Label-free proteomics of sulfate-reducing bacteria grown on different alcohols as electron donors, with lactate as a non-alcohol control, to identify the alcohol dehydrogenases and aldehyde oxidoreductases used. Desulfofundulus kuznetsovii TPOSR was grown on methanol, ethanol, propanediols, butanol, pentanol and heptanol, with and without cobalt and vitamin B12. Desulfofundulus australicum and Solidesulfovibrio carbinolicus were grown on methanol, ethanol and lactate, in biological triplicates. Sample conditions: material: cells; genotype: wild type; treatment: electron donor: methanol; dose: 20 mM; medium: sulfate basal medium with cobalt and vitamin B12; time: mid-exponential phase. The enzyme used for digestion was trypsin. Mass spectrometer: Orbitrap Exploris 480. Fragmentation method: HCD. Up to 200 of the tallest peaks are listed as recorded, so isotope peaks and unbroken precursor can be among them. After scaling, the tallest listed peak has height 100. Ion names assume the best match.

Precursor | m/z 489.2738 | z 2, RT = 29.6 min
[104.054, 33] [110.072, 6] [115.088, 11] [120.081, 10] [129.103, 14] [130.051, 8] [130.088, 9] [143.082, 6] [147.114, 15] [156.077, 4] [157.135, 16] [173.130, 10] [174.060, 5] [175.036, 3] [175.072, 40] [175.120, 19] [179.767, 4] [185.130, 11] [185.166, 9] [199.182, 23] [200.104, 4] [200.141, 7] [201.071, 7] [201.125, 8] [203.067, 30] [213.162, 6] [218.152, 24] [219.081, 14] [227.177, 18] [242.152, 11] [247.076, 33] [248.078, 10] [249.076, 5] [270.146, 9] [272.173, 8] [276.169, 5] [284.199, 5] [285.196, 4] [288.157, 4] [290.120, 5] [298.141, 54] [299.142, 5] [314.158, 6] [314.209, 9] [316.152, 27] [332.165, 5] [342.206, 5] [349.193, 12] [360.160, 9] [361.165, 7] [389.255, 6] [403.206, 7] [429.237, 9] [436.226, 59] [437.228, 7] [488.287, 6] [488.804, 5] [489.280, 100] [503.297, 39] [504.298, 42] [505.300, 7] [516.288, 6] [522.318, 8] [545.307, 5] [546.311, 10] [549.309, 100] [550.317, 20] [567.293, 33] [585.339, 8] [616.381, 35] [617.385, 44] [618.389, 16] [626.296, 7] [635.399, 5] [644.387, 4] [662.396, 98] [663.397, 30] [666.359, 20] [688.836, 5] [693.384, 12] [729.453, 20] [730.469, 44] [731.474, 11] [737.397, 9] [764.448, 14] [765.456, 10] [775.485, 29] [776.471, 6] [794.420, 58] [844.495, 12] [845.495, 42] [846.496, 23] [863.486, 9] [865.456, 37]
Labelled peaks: 104.05 -> Imm-M, 129.10 -> y1-H2O, 130.09 -> y1-NH3, 147.11 -> y1, 175.07 -> a2, 199.18 -> internal-LL-CO, 200.14 -> y2-H2O, 201.07 -> internal-SM-H2O, 201.13 -> y2-NH3, 203.07 -> b2, 218.15 -> y2, 219.08 -> internal-SM, 227.18 -> internal-LL, 288.16 -> a3, 290.12 -> internal-SMA, 298.14 -> b3-H2O, 299.14 -> b3-H2O M+1, 314.21 -> internal-SLL, 316.15 -> b3, 332.17 -> y3-NH3, 349.19 -> y3, 403.21 -> internal-ISMA, 429.24 -> b4, 436.23 -> y4, 437.23 -> y4 M+1, 549.31 -> y5, 550.32 -> y5 M+1, 644.39 -> y6-H2O, 662.40 -> y6, 663.40 -> y6 M+1, 775.49 -> y7, 844.50 -> y8-H2O
Possible peptides:
* DSLLISMAK 99%
Modified residues: none
Calculated mass: 976.5263 Da
Precursor error: +6.9 ppm
Intensity explained: 44%
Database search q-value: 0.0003
Protein match: Methyl-accepting chemotaxis protein (C3Y92_00965, A0A4P6HHR0)
Location: 292-300
Neutral mass: 976.533 Da
Stretches of unproven order: D1-S2
Looks chimeric with: IAGAVGFSTR [z=2] - 175.12 -> y1, 185.13 -> b2, 242.15 -> b3, 276.17 -> y2, 567.29 -> y5, 666.36 -> y6, 737.40 -> y7, 794.42 -> y8, 865.46 -> y9